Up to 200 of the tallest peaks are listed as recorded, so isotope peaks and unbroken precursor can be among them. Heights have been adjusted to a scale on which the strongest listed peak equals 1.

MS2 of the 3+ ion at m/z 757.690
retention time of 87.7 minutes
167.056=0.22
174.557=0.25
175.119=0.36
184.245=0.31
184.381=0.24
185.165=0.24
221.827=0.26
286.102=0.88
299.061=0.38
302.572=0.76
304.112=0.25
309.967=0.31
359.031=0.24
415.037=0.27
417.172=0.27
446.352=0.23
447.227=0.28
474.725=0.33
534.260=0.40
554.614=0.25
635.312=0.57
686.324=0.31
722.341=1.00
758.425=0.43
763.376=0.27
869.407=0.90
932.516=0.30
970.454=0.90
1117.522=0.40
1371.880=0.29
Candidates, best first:
1) DSTYLLDFAQFTFSTSSQGR, strong
Formula: C101H147N25O35 | Share of listed intensity explained: 49% | Source protein: Uncharacterized protein (ASPBRDRAFT_129606, A0A1L9UDM2) | Protein positions: 66-85 | Protein's organism: Aspergillus brasiliensis | Measured neutral mass: 2270.048 Da | Order not shown by the fragments: D1-T3, Y4-Q10, S17-G19
Peak annotations: {"175.12": "y_1", "447.23": "y_4", "534.26": "y_5", "635.31": "y_6", "722.34": "y_7", "869.41": "y_8", "970.45": "y_9", "1117.52": "y_10", "304.11": "b_3", "286.10": "b_3-H2O"}

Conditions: Sample: Aspergillus brasiliensis CBS 101740. Sample details: strain: CBS 101740; material: conidia; treatment: untreated control; dose: 0 J/cm2. Protein cleavage by trypsin. Measured on Q Exactive HF.